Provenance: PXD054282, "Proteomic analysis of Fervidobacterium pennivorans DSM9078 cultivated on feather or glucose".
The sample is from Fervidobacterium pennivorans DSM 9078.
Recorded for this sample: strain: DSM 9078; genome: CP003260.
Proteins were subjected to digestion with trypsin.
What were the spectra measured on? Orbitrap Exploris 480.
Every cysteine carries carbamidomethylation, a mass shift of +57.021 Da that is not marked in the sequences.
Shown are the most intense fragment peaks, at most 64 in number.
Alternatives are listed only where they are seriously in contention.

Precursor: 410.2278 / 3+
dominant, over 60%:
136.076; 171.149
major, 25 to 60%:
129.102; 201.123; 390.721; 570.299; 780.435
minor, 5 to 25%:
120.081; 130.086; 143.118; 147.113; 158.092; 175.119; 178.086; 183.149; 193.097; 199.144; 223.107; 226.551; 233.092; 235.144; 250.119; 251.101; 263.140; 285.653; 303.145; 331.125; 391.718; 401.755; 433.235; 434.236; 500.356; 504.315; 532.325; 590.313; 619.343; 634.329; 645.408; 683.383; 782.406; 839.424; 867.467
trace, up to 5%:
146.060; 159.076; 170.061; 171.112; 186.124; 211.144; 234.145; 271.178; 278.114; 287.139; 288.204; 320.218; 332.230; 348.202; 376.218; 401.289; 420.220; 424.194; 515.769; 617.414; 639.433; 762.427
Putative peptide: VVYSPLHGTGAK
Certainty: high
Elemental formula: C56H89N15O16 | Calculated mass: 1227.6612 Da | Backbone bonds with an ion: 7 of 11 | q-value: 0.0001 | Protein: Phosphomannomutase (Ferpe_0261, H9UA64) | Protein positions: 173-184 | Order taken from the database: H7-G8, T9-A11
Annotation:
| m/z | ion |
|---|---|
| 129.102 | y1-H2O |
| 130.086 | y1-NH3 |
| 136.076 | Y immonium |
| 147.113 | y1 |
| 159.076 | int. GT |
| 171.149 | a2 |
| 183.149 | int. PL-CO |
| 199.144 | b2 |
| 201.123 | y2-NH3 |
| 211.144 | int. PL |
| 223.107 | int. YS-CO |
| 233.092 | int. YS-H2O |
| 235.144 | int. VY-CO |
| 251.101 | int. YS |
| 263.140 | int. VY |
| 285.653 | y6²⁺ |
| 348.202 | int. PLH |
| 376.218 | y4 |
| 390.721 | y8²⁺ |
| 434.236 | y9²⁺ |
| 515.769 | y10²⁺ |
| 570.299 | y6 |
| 683.383 | y7 |
| 762.427 | y8-H2O |
| 780.435 | y8 |
| 867.467 | y9 |